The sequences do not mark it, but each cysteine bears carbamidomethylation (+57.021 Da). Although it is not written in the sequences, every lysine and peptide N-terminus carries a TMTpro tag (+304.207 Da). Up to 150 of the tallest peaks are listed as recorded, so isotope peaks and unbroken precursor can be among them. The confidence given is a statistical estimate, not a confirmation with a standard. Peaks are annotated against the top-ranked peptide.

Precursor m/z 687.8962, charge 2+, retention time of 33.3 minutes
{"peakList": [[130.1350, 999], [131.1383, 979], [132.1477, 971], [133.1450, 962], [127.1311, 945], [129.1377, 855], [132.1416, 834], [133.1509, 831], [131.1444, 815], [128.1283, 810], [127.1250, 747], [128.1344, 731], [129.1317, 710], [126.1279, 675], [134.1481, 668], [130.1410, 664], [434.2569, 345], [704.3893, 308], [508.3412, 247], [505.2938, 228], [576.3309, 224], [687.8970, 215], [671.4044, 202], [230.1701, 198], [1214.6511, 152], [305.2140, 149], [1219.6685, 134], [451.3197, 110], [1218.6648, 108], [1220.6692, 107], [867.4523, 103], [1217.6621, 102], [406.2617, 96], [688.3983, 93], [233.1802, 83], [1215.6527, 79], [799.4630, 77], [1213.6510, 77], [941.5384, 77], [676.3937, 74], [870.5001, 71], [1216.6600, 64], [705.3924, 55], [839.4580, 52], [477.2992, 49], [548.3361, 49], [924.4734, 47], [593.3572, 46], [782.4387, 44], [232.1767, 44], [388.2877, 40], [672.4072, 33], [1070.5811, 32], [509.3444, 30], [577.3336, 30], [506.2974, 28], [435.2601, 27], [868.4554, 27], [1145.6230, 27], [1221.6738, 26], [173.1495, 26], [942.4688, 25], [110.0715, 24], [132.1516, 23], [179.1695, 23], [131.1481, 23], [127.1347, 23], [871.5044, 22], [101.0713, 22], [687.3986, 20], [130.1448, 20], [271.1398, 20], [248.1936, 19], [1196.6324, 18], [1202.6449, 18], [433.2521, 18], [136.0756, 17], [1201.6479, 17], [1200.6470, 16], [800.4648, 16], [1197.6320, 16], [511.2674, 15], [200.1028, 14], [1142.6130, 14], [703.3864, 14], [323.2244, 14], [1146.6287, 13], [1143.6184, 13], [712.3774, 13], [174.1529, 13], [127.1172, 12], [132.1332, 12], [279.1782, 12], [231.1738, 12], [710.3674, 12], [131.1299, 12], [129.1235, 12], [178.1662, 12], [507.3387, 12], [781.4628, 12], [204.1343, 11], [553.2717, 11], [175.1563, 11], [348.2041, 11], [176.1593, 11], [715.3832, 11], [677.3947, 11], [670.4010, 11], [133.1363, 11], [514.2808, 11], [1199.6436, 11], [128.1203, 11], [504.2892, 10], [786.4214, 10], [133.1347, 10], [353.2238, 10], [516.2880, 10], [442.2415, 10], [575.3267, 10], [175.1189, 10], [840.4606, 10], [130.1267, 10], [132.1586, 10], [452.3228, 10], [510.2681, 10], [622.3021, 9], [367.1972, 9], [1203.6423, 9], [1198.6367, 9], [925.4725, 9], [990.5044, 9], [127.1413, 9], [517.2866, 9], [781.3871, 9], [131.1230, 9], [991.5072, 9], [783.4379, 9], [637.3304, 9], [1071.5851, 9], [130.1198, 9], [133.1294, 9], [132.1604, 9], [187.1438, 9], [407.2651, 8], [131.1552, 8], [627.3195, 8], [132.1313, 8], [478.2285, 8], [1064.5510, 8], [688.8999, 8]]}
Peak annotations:
y1 451.3197
y2 508.3412
y3 671.4044
y4 799.4630
y5 870.5001
y6 941.5384
b1 434.2569
b2 505.2938
b3 576.3309
b4 704.3893
b5 867.4523
b6 924.4734
y4-NH3 782.4387
a1 406.2617
a2 477.2992
a3 548.3361
a4 676.3937
a5 839.4580
prec 2+ 687.8970
internal AQ 200.1028
internal AAQ 271.1398
Imm-Q 101.0713
Imm-Y 136.0756
intact tag 305.2140
reporter ion 126.1279
reporter ion 127.1250
reporter ion 127.1311
reporter ion 127.1347
reporter ion 128.1283
reporter ion 128.1344
reporter ion 129.1317
reporter ion 129.1377
reporter ion 130.1350
reporter ion 130.1410
reporter ion 130.1448
reporter ion 131.1383
reporter ion 131.1444
reporter ion 131.1481
reporter ion 132.1332
reporter ion 132.1416
reporter ion 132.1477
reporter ion 132.1516
reporter ion 133.1363
reporter ion 133.1450
reporter ion 133.1509
reporter ion 134.1481
a1 isotope 407.2651
b1 isotope 435.2601
y1 isotope 452.3228
b2 isotope 506.2974
y2 isotope 509.3444
b3 isotope 577.3336
y3 isotope 672.4072
a4 isotope 677.3947
prec 2+ isotope 688.3983
prec 2+ 2nd isotope 688.8999
b4 isotope 705.3924
y4-NH3 isotope 783.4379
y4 isotope 800.4648
a5 isotope 840.4606
b5 isotope 868.4554
y5 isotope 871.5044
b6 isotope 925.4725
Proposed peptide: EAAQYGK
Assignment confidence: high
Chemical formula: C49[13C]14H101N11[15N]4O18
Calculated monoisotopic mass: 1373.7800 Da
Error: -1.6 ppm
Bond coverage: 6 of 6
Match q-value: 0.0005
From protein: Thioredoxin reductase 1, cytoplasmic (TXNRD1, Q16881)
Taxon: Homo sapiens
Neutral mass: 1373.778 Da
Stretches of unproven order: none

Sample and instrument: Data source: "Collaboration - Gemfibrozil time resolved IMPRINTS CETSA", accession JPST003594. The sample under study is from Homo sapiens. Sample conditions: strain: PC3; fraction: 8. Proteolytic enzyme: trypsin. Mass spectrometer Q Exactive, fragmentation HCD.